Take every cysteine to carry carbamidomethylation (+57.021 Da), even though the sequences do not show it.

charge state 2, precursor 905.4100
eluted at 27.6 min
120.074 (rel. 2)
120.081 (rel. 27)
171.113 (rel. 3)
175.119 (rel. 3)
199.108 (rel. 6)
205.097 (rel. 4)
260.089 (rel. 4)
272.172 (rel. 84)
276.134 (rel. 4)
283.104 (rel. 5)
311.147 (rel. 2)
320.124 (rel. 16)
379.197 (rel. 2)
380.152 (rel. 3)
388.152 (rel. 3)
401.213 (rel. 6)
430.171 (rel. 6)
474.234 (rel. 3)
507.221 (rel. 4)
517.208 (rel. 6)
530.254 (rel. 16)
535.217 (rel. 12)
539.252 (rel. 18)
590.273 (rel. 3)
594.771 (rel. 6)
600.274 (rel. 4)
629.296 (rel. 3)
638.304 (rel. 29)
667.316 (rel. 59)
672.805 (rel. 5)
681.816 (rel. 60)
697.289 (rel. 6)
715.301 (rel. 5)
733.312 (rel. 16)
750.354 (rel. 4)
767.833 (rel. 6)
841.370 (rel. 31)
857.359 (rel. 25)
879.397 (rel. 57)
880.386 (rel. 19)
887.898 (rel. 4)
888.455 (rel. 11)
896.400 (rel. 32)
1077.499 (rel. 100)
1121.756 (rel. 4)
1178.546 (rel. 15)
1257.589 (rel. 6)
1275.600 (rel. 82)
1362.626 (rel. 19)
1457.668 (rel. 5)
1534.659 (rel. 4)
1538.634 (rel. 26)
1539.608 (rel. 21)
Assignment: GAFGDSPTPTPDHEEPR, probability 99%
Mods: none | Theoretical neutral mass: 1808.7966 Da | Mass error: +4.9 ppm | Share of listed intensity explained: 85% | Cleavages seen: 12 of 16 | Measured neutral mass: 1808.805 Da | Stretches of unproven order: G1-A2, G4-D5, P9-T10, P11-D12
Ion assignments: 1077.499 y9; 272.172 y2; 1275.600 y11; 681.816 y12(2+); 667.316 y5; 879.397 y7; 896.400 p-H2O(2+); 841.370 y15(2+); 638.304 y11(2+); 120.081 imm. F; 1538.634 b15; 1362.626 y12; 539.252 y9(2+); 320.124 internal-FGD; 733.312 b8; 530.254 y4; 1178.546 y10; 535.217 b6; 430.171 b5-H2O; 517.208 b6-H2O; 199.108 internal-PT; 1257.589 y11-H2O; 767.833 y14(2+); 401.213 y3; 715.301 b8-H2O; 672.805 y12-H2O(2+); 276.134 b3; 1534.659 y14; 260.089 internal-GDS; 205.097 internal-FG; 507.221 a6; 629.296 y11-H2O(2+); 171.113 internal-PT-CO; 175.119 y1

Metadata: Derived from Homo sapiens. Which fragmentation method? HCD.